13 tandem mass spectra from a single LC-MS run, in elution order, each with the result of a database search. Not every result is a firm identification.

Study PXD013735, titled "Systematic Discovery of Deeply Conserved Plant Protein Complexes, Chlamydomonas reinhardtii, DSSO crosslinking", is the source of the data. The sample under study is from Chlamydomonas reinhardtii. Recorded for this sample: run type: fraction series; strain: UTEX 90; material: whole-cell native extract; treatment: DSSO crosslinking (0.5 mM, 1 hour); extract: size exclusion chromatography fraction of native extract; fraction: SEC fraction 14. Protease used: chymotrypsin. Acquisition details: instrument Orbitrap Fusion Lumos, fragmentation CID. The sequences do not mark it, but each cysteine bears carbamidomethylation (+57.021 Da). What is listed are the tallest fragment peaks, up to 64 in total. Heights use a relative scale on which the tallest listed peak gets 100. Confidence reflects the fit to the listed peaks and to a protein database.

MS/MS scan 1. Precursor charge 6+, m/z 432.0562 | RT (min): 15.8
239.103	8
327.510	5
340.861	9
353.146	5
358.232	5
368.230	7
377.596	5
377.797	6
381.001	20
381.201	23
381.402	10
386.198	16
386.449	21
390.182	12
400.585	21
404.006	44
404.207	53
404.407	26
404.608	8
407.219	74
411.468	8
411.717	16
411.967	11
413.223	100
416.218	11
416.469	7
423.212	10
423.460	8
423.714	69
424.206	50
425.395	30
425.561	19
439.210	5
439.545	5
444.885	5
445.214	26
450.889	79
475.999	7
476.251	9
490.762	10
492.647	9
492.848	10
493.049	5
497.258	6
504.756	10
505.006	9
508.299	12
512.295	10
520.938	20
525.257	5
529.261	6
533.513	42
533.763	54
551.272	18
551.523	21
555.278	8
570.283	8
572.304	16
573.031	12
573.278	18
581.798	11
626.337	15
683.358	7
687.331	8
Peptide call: KGLSADDKKEYDEKAAKDKERY
Probability: 0.60
Identified fragments: {"y8+++": 327.510, "b4-H2O": 368.230, "y10+++": 413.223, "b12+++": 450.889, "y8++": 490.762, "b6-NH3": 555.278, "b6": 572.304, "b7": 687.331}

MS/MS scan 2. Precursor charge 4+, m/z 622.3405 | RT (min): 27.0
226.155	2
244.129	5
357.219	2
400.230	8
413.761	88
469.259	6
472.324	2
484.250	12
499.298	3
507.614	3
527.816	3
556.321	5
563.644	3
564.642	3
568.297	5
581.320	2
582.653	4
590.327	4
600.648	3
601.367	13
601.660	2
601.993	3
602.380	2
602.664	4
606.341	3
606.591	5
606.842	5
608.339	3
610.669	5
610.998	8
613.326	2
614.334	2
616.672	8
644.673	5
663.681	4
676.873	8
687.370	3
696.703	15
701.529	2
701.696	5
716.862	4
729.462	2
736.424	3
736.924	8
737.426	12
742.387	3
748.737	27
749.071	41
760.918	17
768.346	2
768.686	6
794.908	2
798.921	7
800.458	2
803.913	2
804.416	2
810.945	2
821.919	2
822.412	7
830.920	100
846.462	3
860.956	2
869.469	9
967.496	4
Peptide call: KAM[Oxidation]QTKTPGRTSELDPKEAIRL
Probability: 0.60
Identified fragments: {"internal PK": 226.155, "y7++": 413.761, "y4": 472.324, "y9++": 527.816, "y5": 601.367, "precursor-CH4SO++++": 606.341, "precursor-CH4SO++++ isotope": 606.591, "precursor-CH4SO++++ 2nd isotope": 606.842, "b13++": 716.862, "y6": 729.462, "b15-H2O++": 821.919, "b15-NH3++": 822.412, "b15++": 830.920}

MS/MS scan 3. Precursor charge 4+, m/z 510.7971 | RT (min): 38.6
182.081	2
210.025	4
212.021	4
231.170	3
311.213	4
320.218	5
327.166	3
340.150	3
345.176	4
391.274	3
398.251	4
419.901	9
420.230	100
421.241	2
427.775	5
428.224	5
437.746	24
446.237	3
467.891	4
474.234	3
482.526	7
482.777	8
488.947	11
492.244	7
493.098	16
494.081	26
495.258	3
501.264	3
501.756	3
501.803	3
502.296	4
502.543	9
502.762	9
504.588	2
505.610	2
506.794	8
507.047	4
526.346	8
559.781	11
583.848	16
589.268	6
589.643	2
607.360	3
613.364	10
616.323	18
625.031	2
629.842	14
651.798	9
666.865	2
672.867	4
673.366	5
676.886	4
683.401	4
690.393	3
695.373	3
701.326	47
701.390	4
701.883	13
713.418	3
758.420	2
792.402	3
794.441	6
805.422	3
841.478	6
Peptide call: GRAIKLGIIEDTTNRNRL
Probability: 0.90
PTMs: none; Order not fixed by the main ion series: G1-I4, T12-L18
Identified fragments: {"b6-H2O++": 311.213, "b6++": 320.218, "b4": 398.251, "y7++": 437.746, "y8++": 495.258, "y13+++": 505.610, "b5": 526.346, "y9++": 559.781, "b11++": 583.848, "y10++": 616.323, "y11++": 672.867, "y11++ isotope": 673.366}

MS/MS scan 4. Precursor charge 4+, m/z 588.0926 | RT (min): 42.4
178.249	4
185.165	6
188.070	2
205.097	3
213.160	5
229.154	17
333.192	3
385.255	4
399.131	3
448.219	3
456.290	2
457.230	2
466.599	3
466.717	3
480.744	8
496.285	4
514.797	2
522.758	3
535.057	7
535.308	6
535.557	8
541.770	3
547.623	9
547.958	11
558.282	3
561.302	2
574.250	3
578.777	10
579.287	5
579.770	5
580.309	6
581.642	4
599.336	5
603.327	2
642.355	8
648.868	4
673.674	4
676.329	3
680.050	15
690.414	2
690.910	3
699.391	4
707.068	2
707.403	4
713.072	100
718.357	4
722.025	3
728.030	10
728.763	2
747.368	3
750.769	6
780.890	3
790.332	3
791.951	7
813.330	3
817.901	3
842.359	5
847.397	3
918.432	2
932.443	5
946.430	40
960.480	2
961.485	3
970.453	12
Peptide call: VIVINADKVTVSGKKPAAKTYF
Probability: 0.90
PTMs: none; Order not fixed by the main ion series: N5-V9, T10-V11, S12-Y21
Identified fragments: {"a2": 185.165, "b2": 213.160, "y13+++": 466.599, "y20++++": 535.057, "y20++++ isotope": 535.308, "y20++++ 2nd isotope": 535.557, "y11++": 599.336, "y18+++": 642.355, "y19+++": 680.050, "y13++": 699.391, "b7-H2O": 707.403, "y20+++": 713.072, "b21+++": 728.763, "y21+++": 750.769}

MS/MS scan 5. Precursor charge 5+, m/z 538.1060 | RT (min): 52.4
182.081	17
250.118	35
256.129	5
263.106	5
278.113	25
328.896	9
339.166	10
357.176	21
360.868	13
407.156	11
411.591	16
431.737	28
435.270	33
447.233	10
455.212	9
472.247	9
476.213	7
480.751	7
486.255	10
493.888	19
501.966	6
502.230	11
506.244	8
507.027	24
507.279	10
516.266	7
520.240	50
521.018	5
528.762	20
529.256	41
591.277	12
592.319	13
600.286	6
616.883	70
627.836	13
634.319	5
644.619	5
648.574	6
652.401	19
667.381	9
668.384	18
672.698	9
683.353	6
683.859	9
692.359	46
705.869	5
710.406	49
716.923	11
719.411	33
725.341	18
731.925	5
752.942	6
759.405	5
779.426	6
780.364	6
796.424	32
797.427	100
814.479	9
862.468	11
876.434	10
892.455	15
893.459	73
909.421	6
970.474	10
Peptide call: [Acetyl]-ATKAGVEKAGVEAEAPQVHRIRITL
Probability: 0.55
Identified fragments: {"internal AGVE": 357.176, "y10+++": 411.591, "y11+++": 435.270, "y13+++": 501.966, "b12++": 592.319, "y10++": 616.883, "b13++": 627.836, "y11++": 652.401, "b14-H2O++": 683.353, "b14-H2O++ isotope": 683.859, "b14++": 692.359, "y12++": 716.923}

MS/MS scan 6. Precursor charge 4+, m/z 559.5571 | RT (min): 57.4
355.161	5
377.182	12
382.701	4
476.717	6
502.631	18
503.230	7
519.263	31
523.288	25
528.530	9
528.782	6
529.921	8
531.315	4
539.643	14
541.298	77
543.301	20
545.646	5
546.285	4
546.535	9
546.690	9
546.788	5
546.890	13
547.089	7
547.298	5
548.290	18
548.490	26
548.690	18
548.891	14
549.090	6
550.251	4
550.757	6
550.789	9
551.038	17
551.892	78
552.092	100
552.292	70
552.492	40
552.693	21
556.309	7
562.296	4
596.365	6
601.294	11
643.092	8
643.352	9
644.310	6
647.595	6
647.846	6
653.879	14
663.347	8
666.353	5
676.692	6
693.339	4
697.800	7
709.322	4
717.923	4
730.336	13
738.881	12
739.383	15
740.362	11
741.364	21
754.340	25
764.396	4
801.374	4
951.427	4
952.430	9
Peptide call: SIREDEAKDLVRGTRITLY
Probability: 0.90
PTMs: none; Order not fixed by the main ion series: S1-D5, L10-Y19
Identified fragments: {"y13+++": 502.631, "y14+++": 545.646, "y10++": 596.365, "b5": 601.294, "y11++": 653.879, "y12++": 717.923, "b6": 730.336, "b7": 801.374}

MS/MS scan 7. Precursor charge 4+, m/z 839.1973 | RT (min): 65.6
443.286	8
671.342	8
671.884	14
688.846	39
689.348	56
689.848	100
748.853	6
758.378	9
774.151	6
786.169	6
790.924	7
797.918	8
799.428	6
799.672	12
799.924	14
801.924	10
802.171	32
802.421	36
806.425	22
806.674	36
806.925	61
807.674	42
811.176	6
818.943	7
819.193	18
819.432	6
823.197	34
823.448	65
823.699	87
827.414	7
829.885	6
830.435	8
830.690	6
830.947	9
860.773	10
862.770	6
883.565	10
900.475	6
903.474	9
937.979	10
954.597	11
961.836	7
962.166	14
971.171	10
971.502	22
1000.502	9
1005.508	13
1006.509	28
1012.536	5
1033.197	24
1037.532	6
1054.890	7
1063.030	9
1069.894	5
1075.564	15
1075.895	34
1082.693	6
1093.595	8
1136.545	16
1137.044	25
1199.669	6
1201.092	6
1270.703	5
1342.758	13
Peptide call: KKVDSVIIAKM[Oxidation]DGTENEHPEIEVKGFPTIL
Probability: 0.90
PTMs: oxidation on M11; Order not fixed by the main ion series: V3-D4, S5-I8, G13-E17, P19-E22, V23-F26, P27-L30
Identified fragments: {"y4": 443.286, "b18+++": 671.342, "y12++": 671.884, "precursor-CH4SO++++": 823.197, "precursor-CH4SO++++ isotope": 823.448, "precursor-CH4SO++++ 2nd isotope": 823.699, "b22+++": 827.414, "b8": 883.565, "b17++": 937.979, "b9": 954.597, "y26+++": 961.836, "y26+++ isotope": 962.166, "b26+++": 971.171, "b26+++ isotope": 971.502, "y18++": 1005.508, "b18++": 1006.509, "y28+++": 1033.197, "y19++": 1063.030, "y29+++": 1075.895, "b10": 1082.693, "y20++": 1136.545, "y20++ isotope": 1137.044, "y12": 1342.758}

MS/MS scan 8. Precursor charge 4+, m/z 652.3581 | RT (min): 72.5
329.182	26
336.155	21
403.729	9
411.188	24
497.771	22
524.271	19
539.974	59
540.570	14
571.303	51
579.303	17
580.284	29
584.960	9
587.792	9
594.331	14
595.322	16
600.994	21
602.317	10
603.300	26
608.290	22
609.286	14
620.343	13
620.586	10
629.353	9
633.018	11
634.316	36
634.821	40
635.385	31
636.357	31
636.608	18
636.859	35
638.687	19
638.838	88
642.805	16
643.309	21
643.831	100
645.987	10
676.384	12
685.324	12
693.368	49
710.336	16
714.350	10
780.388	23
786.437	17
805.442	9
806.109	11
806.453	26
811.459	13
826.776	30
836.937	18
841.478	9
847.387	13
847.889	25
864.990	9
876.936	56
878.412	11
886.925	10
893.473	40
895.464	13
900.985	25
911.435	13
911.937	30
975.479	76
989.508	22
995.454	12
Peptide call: KSM[Oxidation]GVNLKDARVEVEKIIGRGSGF
Probability: 0.90
PTMs: oxidation on M3; Order not fixed by the main ion series: S2-D9, A10-E15, G19-F24
Identified fragments: {"y8++": 403.729, "y15+++": 539.974, "y6": 580.284, "b16+++": 600.994, "precursor-CH4SO++++": 636.357, "precursor-CH4SO++++ isotope": 636.608, "precursor-CH4SO++++ 2nd isotope": 636.859, "b17+++": 638.687, "b18+++": 676.384, "y7": 693.368, "y8": 806.453, "y23+++": 826.776, "b15++": 836.937, "b16++": 900.985, "b9": 989.508}

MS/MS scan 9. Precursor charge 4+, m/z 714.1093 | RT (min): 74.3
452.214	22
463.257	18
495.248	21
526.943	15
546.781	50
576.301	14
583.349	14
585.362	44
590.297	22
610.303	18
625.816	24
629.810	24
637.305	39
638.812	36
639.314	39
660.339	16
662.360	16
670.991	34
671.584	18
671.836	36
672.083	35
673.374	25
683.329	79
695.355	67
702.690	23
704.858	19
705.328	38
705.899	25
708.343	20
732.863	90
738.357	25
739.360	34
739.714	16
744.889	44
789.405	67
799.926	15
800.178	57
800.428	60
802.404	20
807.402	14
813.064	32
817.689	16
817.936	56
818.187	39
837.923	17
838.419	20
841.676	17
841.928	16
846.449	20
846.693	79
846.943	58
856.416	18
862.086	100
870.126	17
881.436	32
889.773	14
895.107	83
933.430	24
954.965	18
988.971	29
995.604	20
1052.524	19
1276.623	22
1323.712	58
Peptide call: GIVFDTDVDRSAIVDASGREINSNRF
Probability: 0.90
PTMs: none; Order not fixed by the main ion series: G1-I2, D5-D7, V8-A12, G18-E20, N22-F26
Identified fragments: {"y9++": 546.781, "y10++": 590.297, "y11++": 625.816, "b12-H2O++": 629.810, "y5": 637.305, "b12++": 638.812, "b12++ isotope": 639.314, "y24++++": 671.584, "y24++++ isotope": 671.836, "y24++++ 2nd isotope": 672.083, "y12++": 683.329, "b13++": 695.355, "y19+++": 702.690, "y13++": 732.863, "b21+++": 739.714, "b14++": 744.889, "y14++": 789.405, "b15++": 802.404, "y22+++": 813.064, "b16++": 837.923, "b16++ isotope": 838.419, "y23+++": 862.086, "b17++": 881.436, "y24+++": 895.107, "b20++": 1052.524, "b12": 1276.623}

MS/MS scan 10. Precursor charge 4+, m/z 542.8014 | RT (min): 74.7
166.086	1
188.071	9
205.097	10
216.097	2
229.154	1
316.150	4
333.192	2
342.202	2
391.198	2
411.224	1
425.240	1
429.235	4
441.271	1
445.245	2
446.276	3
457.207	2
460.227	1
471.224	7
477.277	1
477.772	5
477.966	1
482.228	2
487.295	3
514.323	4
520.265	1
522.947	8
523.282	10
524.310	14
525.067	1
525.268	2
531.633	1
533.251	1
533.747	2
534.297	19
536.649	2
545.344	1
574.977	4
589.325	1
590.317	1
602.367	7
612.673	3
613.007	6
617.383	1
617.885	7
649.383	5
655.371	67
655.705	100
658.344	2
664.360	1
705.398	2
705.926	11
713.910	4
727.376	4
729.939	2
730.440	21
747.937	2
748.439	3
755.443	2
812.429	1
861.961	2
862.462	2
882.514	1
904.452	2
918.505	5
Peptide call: GLKDPARPFPTGSELGVLKW
Probability: 0.90
PTMs: none; Order not fixed by the main ion series: G1-E14
Identified fragments: {"y1": 205.097, "y2": 333.192, "y3": 446.276, "b15+++": 522.947, "b15+++ isotope": 523.282, "y4": 545.344, "b17+++": 574.977, "y5": 602.367, "b18+++": 612.673, "b18+++ isotope": 613.007, "b19+++": 655.371, "b19+++ isotope": 655.705, "b14++": 727.376, "b16++": 812.429, "b17++": 861.961, "b17++ isotope": 862.462, "b18++": 918.505}

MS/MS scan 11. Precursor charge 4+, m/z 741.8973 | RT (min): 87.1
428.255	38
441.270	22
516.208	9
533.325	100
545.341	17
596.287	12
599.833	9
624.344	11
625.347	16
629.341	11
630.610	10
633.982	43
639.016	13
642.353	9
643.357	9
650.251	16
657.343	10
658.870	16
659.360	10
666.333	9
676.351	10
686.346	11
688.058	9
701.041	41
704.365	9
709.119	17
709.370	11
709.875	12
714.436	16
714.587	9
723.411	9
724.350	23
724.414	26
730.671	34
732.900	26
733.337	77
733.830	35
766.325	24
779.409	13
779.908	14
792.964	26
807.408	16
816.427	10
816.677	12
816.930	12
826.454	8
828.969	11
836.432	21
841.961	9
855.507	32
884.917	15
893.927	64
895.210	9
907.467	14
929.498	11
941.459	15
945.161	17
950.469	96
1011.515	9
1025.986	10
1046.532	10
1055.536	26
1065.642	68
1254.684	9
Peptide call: QSQTVKNLVEDAGTEDAIPLPNVSGRIL
Probability: 0.90
PTMs: none; Order not fixed by the main ion series: Q1-A12, G13-A17, P19-L20, P21-V23, S24-R26
Identified fragments: {"y8++": 428.255, "y10++": 533.325, "y5": 545.341, "b12++": 657.343, "y16++": 826.454, "y8": 855.507, "b17-H2O++": 884.917, "b17++": 893.927, "b26+++": 907.467, "b18-H2O++": 941.459, "b27+++": 945.161, "b18++": 950.469, "b20-H2O++": 1046.532, "b20++": 1055.536, "y10": 1065.642}

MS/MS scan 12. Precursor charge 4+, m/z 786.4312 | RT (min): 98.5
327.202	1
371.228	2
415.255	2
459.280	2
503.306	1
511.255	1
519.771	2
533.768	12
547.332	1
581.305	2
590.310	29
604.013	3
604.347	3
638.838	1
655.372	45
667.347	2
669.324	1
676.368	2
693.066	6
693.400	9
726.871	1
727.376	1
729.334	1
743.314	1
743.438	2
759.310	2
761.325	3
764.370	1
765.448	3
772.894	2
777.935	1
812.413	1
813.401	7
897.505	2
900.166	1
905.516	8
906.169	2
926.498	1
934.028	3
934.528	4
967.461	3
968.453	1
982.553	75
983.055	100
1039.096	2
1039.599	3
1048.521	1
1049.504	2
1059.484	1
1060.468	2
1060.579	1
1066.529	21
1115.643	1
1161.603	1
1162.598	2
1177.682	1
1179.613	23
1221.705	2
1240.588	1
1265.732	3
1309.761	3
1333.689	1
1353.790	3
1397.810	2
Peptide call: SNGGLGGPAAGAGVLPGPPSGPITGAALGELVRKF
Probability: 0.60
Identified fragments: {"y18+++": 604.013, "y18+++ isotope": 604.347, "y20+++": 655.372, "y21+++": 693.066, "y21+++ isotope": 693.400, "b10-H2O": 764.370, "y18++": 905.516, "y19++": 934.028, "y19++ isotope": 934.528, "b13": 967.461, "y20++": 982.553, "y20++ isotope": 983.055, "y21++": 1039.096, "y21++ isotope": 1039.599, "b14-H2O": 1048.521, "b14-NH3": 1049.504, "b14": 1066.529, "b15-H2O": 1161.603, "b15": 1179.613, "b17": 1333.689}

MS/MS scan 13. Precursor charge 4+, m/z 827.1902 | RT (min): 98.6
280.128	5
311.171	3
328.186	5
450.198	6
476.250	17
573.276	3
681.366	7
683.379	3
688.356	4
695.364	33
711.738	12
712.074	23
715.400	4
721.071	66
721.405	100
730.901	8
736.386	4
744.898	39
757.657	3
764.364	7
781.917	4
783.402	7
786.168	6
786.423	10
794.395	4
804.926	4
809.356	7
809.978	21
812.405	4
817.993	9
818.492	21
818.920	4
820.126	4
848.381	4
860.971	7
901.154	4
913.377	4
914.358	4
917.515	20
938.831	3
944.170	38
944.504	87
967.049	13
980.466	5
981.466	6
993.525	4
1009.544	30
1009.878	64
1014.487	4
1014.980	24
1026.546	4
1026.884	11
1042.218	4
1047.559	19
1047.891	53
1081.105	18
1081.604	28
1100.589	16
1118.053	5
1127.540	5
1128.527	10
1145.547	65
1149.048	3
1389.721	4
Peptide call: DLVIDAEVARRKLLEDNPIPSINEEPVNF
Probability: 0.90
PTMs: none; Order not fixed by the main ion series: D1-L2, I4-P18, P20-I22, N23-E24, P26-V27
Identified fragments: {"y2": 280.128, "internal PVN": 311.171, "b3": 328.186, "y4": 476.250, "b18+++": 683.379, "b19+++": 721.071, "b19+++ isotope": 721.405, "b22+++": 820.126, "y7": 848.381, "b24+++": 901.154, "b25+++": 944.170, "b25+++ isotope": 944.504, "y26+++": 993.525, "b27+++": 1009.544, "b27+++ isotope": 1009.878, "y27+++": 1026.546, "y27+++ isotope": 1026.884, "b28+++": 1047.559, "b28+++ isotope": 1047.891, "b19++": 1081.105, "b19++ isotope": 1081.604, "y10-H2O": 1127.540, "y10-NH3": 1128.527, "y10": 1145.547}